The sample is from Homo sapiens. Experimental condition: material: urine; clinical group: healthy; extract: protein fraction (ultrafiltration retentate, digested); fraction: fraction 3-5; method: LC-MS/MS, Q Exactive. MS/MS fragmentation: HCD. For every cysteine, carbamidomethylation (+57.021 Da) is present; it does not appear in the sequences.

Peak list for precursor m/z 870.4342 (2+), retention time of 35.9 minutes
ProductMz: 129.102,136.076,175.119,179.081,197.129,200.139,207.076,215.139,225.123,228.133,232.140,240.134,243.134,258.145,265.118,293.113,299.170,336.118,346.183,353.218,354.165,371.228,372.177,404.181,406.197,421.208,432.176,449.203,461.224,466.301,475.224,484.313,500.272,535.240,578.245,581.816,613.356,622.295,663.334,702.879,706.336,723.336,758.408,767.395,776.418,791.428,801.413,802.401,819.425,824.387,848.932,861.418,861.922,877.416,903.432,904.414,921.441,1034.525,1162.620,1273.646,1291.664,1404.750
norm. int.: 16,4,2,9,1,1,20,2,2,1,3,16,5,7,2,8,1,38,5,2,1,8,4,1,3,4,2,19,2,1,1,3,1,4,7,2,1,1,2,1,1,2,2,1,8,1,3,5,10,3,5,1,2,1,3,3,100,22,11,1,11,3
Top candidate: [Carbamyl]-YEIEKIPTTFENGR, 99%
Mods: carbamylation on the N-terminus
Calculated monoisotopic mass: 1738.8526 Da
Backbone bonds with an ion: 13 of 13
Protein match: Apolipoprotein D (APOD, P05090)
Location: 47-60
Taxon: Homo sapiens
Order taken from the database: none
Annotation: 175.119 (y_1); 232.140 (y_2); 346.183 (y_3); 475.224 (y_4); 622.295 (y_5); 723.336 (y_6); 824.387 (y_7); 921.441 (y_8); 461.224 (y_8 2+); 1034.525 (y_9); 1162.620 (y_10); 581.816 (y_10 2+); 1291.664 (y_11); 1404.750 (y_12); 702.879 (y_12 2+); 767.395 (y_13 2+); 207.076 (b_1); 336.118 (b_2); 449.203 (b_3); 578.245 (b_4); 706.336 (b_5); 819.425 (b_6); 404.181 (y_7-NH3 2+); 903.432 (y_8-H2O); 904.414 (y_8-NH3); 1273.646 (y_11-H2O); 801.413 (b_6-H2O); 802.401 (b_6-NH3); 179.081 (a_1); 421.208 (a_3); 791.428 (a_6); 861.922 (precursor-NH3 2+); 215.139 (int EI-CO); 225.123 (int EI-H2O); 240.134 (int EK-H2O); 243.134 (int EI); 258.145 (int EK); 353.218 (int IEK-H2O); 354.165 (int EIE-H2O); 371.228 (int IEK); 372.177 (int EIE); 484.313 (int IEKI); 500.272 (int EIEK); 136.076 (Imm-Y)